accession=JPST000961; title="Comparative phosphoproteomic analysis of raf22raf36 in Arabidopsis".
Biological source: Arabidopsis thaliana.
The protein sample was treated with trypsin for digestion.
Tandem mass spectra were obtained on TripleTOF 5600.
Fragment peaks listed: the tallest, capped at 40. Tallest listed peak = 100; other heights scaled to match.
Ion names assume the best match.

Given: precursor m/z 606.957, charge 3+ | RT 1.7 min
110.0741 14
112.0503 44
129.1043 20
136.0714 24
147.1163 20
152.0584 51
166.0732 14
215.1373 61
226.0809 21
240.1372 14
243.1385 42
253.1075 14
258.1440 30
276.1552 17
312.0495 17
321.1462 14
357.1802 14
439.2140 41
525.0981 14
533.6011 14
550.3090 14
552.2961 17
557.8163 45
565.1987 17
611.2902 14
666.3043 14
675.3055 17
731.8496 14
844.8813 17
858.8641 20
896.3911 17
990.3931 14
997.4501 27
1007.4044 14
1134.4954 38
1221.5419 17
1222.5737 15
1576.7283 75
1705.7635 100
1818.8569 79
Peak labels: 1705.7635 y14; 1818.8569 parent; 1576.7283 y13; 215.1373 a2; 243.1385 b2; 439.2140 y3; 1134.4954 y9; 258.1440 y2-H2O; 997.4501 y8; 129.1043 y1-H2O; 552.2961 y4; 675.3055 y11^2; 276.1552 y2; 844.8813 y14-NH3^2; 1221.5419 y10; 731.8496 y12^2; 110.0741 imm(H); 357.1802 b3; 666.3043 y11-H2O^2
Candidate peptides: {"IENLQSHDNSEIYEK": 0.99}
Chemical formula: C77H119N21O30
Calculated monoisotopic mass: 1817.8432 Da
Explained intensity: 60%
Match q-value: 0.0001
Measured neutral mass: 1817.849 Da